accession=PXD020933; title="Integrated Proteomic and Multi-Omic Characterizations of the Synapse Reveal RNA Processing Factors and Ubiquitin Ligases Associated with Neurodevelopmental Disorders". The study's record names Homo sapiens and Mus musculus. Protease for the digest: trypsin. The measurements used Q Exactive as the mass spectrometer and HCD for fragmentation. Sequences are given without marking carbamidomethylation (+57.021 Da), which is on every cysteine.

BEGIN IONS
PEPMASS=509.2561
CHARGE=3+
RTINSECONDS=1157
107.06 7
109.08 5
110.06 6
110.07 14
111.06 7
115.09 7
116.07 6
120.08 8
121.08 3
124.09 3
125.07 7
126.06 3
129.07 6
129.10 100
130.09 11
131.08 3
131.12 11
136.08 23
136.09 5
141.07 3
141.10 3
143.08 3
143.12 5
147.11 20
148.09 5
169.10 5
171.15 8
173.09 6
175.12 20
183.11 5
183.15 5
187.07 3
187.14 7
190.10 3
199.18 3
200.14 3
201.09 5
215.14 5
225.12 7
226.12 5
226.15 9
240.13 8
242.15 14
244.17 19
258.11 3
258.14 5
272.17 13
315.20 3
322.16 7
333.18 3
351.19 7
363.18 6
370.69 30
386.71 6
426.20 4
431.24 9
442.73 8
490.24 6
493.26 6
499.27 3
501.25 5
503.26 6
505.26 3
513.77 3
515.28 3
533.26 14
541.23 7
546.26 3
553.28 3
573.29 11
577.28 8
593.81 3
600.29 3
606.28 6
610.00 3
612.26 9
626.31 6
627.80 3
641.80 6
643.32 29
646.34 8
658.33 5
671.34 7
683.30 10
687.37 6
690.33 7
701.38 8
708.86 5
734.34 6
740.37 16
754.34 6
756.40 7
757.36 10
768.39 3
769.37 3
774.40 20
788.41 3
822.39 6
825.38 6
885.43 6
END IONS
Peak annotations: y1 147.11, y2 244.17, y3 315.20, y5 573.29, y6 701.38, y6++ 351.19, y7++ 386.71, b2 187.07, b5 541.23, b6 612.26, b7 683.30, b8 754.34, b9 825.38, b12++ 606.28, b13++ 641.80, b14++ 690.33, y1-H2O 129.10, y1-NH3 130.09, y2-H2O 226.15, b4-H2O 426.20, b11-NH3++ 533.26, parent-H2O+++ 503.26
Proposed sequence: EGEKD[Dehydrated]AAAAKEEAPK
Chance of being right: 60%
Runners-up: EGE[Dehydrated]KDAAAAKEEAPK, probability 20%
Measured neutral mass: 1524.746 Da